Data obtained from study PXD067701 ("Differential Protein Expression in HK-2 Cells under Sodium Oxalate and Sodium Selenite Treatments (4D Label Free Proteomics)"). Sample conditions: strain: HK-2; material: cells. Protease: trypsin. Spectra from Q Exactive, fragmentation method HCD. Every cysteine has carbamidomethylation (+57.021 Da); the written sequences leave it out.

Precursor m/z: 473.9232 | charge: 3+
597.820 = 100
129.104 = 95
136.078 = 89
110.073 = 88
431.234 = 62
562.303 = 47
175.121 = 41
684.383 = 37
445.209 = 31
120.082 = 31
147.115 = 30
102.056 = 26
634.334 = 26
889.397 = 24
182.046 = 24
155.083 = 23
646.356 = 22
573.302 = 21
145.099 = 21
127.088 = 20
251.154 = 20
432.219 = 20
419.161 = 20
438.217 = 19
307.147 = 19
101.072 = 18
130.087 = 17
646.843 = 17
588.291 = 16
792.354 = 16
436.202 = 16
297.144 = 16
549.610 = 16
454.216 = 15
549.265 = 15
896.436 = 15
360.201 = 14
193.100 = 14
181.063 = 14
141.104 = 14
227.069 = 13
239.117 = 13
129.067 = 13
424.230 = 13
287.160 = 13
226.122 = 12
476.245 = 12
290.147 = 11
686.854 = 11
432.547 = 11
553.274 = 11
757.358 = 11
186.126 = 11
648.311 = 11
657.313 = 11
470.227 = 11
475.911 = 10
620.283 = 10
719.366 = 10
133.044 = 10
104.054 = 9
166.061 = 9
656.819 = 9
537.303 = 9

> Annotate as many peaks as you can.
175.121	y1+ +R
476.245	y4+ +TAE
573.302	y5+ +P
287.160	y5++
562.303	y10++
597.820	y11++ +A
646.356	y12++ +P
431.234	y12+++
129.067	b2+ +AG
226.122	b3+ +P
424.230	b9++
101.072	a2+
102.056	imm. E

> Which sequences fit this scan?
AGPAARPPEPTAER
Reliability: 99%
Close rivals: none in contention